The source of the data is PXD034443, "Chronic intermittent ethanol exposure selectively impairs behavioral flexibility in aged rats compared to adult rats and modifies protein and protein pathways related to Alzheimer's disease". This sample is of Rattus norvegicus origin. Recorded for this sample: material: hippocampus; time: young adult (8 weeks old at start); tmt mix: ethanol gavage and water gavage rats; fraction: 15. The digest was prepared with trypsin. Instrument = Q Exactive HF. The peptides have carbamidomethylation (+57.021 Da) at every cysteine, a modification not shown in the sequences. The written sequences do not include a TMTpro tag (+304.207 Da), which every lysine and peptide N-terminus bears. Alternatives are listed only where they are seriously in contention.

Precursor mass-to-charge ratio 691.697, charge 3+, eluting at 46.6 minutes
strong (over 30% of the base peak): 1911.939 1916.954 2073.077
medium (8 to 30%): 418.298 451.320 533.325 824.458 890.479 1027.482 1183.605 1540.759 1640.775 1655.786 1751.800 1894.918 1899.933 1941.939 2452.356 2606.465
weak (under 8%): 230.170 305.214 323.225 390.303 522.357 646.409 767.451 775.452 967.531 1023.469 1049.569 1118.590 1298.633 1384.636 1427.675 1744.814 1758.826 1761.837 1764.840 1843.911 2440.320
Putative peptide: LDIEDSEAECRK
Estimated confidence: 99%
Modified residues: only the fixed ones
Theoretical neutral mass: 2072.0705 Da
Explained intensity: 42%
Bond coverage: 8 of 11
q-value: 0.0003
Order not shown by the fragments: S6-E7, A8-E9, C10-R11
What each peak is: 2073.077 -> precursor+, 1183.605 -> y7+, 418.298 -> b1+, 1540.759 -> y10+, 890.479 -> b5+, 533.325 -> b2+, 1655.786 -> y11+, 451.320 -> y1+, 305.214 -> cleaved tag, 967.531 -> y5+, 767.451 -> y3+, 1298.633 -> y8+, 1427.675 -> y9+, 646.409 -> b3+, 775.452 -> b4+, 390.303 -> a1+